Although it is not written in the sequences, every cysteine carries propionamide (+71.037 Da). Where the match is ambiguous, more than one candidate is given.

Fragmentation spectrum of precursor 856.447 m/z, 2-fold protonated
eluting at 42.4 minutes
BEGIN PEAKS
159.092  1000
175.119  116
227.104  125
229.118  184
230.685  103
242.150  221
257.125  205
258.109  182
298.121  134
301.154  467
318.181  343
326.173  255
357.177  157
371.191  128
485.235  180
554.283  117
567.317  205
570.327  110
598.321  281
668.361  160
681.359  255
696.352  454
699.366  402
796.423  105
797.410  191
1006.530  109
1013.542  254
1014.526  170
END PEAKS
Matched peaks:
m/z 318.181: y2+ +WL
m/z 229.118: b2+ +VE
m/z 357.177: b3+ +Q
m/z 485.235: b4+ +Q
m/z 598.321: b5+ +L
m/z 699.366: b6+ +T
m/z 796.423: b7+ +P
m/z 681.359: b6-H2O+
m/z 570.327: a5+
m/z 227.104: int(PE)
m/z 242.150: int(QL)
m/z 257.125: int(QQ)
m/z 258.109: int(EQ)
m/z 326.173: int(PEV)
m/z 371.191: int(LQE)
m/z 567.317: int(PEVLQ)
m/z 696.352: int(PEVLQE)
m/z 159.092: immonium W
Sequence: VEQQLTPEVLQEWL
ID confidence: firm
Not ruled out: none
Explained intensity: 72%
Cleavages seen: 7 of 13
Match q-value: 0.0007
Termini: one end was not made by the enzyme
Order taken from the database: V1-E2, E8-E12, W13-L14

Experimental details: Protease for the digest: trypsin. Acquisition: HCD on Orbitrap Exploris 240.